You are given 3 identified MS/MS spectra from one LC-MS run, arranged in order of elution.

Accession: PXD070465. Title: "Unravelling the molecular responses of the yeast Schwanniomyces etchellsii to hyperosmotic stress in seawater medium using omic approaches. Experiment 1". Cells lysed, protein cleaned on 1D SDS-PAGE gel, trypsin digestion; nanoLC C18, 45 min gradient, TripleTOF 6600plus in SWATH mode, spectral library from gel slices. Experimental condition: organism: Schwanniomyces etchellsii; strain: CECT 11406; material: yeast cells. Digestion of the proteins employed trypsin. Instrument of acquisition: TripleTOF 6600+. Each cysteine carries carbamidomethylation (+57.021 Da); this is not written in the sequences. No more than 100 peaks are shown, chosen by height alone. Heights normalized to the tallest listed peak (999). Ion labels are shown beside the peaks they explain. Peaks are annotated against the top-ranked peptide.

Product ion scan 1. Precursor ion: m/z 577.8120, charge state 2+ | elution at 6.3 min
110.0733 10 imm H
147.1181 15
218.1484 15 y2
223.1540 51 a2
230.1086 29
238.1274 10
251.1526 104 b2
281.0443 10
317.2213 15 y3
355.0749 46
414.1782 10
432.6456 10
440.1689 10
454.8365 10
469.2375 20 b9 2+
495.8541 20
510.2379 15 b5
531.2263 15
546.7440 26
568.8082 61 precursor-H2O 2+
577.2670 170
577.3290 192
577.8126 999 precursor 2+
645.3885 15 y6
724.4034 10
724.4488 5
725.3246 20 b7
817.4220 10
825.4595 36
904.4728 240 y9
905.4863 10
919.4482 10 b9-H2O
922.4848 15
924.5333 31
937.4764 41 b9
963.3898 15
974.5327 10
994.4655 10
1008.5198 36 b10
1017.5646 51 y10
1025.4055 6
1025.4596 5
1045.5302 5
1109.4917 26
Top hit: HLSGDSQIVAK
Reliability: very high
Chemical formula: C49H83N15O17; Theoretical neutral mass: 1153.6091 Da

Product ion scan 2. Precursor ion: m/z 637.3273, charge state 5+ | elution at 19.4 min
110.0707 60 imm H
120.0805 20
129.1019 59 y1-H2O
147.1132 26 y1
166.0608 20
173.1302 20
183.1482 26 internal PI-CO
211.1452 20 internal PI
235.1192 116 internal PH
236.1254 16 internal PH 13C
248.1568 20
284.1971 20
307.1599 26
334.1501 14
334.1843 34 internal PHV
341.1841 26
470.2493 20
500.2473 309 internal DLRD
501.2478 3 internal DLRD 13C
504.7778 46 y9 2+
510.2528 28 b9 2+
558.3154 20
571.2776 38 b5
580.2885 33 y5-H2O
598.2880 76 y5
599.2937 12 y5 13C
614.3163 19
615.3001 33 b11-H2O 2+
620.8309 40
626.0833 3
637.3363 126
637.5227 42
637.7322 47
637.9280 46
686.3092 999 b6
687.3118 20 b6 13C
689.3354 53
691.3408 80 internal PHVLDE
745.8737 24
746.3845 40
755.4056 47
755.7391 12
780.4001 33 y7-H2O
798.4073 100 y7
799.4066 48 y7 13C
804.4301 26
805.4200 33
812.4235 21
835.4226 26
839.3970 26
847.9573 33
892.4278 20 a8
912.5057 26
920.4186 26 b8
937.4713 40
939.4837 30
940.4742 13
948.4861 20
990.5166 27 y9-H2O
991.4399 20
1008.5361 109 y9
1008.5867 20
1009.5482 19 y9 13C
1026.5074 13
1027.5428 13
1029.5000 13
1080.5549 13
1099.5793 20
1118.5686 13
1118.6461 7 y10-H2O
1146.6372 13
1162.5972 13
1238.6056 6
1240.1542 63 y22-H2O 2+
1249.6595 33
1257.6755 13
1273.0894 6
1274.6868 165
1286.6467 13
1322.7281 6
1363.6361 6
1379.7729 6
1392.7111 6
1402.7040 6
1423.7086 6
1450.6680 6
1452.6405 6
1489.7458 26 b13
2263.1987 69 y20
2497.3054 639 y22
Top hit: ADLRDDPHVLDELADKNEKPISLEQGHK
Reliability: high
Chemical formula: C136H220N40O48; Theoretical neutral mass: 3181.6004 Da

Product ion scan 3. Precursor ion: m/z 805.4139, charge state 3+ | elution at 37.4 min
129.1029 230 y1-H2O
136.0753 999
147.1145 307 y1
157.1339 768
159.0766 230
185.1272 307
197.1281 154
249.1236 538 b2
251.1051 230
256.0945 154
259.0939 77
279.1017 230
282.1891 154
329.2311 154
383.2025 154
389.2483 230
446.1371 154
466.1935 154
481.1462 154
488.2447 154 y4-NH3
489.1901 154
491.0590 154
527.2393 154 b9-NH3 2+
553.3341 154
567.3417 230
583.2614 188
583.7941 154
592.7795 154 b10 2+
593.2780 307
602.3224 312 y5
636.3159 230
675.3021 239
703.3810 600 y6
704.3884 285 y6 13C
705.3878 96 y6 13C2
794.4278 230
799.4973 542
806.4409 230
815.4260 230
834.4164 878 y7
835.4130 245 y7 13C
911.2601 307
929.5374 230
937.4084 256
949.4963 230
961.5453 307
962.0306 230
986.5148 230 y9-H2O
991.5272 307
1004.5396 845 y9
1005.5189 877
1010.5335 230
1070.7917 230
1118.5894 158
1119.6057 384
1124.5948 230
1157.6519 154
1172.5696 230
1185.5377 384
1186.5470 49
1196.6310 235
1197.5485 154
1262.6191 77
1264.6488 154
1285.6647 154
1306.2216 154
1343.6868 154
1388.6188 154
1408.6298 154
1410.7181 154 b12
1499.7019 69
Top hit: TFSQKEMAFNILGLMTPQMVK
Reliability: high
Chemical formula: C108H176N26O30S3; Theoretical neutral mass: 2413.2208 Da